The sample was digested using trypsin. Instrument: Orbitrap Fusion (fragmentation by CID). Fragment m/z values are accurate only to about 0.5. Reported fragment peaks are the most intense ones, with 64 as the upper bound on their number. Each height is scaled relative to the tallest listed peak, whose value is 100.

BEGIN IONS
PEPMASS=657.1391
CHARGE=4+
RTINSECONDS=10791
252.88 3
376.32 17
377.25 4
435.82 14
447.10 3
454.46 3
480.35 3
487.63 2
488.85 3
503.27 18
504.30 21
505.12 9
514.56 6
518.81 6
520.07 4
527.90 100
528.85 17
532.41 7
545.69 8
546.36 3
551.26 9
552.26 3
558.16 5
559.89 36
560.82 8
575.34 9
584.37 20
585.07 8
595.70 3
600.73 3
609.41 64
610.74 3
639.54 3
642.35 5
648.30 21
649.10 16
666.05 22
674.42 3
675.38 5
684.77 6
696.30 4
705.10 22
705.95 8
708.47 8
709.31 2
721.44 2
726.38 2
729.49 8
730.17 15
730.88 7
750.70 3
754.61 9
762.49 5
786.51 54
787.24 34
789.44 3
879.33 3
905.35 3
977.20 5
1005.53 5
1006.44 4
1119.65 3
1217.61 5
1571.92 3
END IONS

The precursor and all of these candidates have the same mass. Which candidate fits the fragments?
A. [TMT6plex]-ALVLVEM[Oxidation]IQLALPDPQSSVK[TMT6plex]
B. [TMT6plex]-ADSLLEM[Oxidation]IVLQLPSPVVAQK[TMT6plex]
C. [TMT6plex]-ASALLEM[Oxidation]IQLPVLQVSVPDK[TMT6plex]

(B)
Counting the matched b and y ions gives 3 for A, 16 for B and 3 for C.

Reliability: very strong, 99%
Annotated peaks: 376.32 y1+, 377.25 y1+ isotope, 435.82 y6++, 503.27 b3+, 504.30 y2+, 505.12 y2+ isotope, 527.90 y8++, 559.89 b8++, 575.34 y3+, 584.37 y9++, 609.41 b9++, 639.54 y10-H2O++, 648.30 y10++, 666.05 b10++, 674.42 y4+, 705.10 y11++, 729.49 b5+, 730.17 b11++, 754.61 y12++, 786.51 b12++, 1005.53 b7+, 1006.44 b7+ isotope, 1217.61 b9+, 1571.92 b12+